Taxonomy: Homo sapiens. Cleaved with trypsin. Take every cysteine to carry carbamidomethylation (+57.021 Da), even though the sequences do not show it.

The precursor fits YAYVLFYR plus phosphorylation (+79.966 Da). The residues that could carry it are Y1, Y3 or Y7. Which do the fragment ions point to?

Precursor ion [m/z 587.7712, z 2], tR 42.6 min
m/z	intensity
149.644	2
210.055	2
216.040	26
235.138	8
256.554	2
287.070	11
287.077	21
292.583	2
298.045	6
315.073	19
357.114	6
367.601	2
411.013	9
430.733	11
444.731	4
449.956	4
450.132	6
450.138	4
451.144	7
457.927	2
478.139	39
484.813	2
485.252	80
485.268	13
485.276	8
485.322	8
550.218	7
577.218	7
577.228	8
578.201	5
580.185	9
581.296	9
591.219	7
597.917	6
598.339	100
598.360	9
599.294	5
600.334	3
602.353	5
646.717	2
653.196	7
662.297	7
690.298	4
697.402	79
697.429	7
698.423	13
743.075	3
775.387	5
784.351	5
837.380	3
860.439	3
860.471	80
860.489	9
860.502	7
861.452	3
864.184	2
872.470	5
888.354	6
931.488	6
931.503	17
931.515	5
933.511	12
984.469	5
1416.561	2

The ion evidence from b2 at 315.073, y6 at 860.471 and y7 at 931.503 matches a modified Y1 and not a modification on Y3. Placement on Y1 fits y3 at 485.252, y4 at 598.339 and y6 at 860.471; placement on Y7 does not. The location is Y1: Y[+79.9663]AYVLFYR.

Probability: 99%
Ions assigned: 216.040 -> a1; 287.077 -> a2; 315.073 -> b2; 430.733 -> y6^2; 450.138 -> a3; 478.139 -> b3; 485.252 -> y3; 598.339 -> y4; 662.297 -> a5; 690.298 -> b5; 697.402 -> y5; 860.471 -> y6; 931.503 -> y7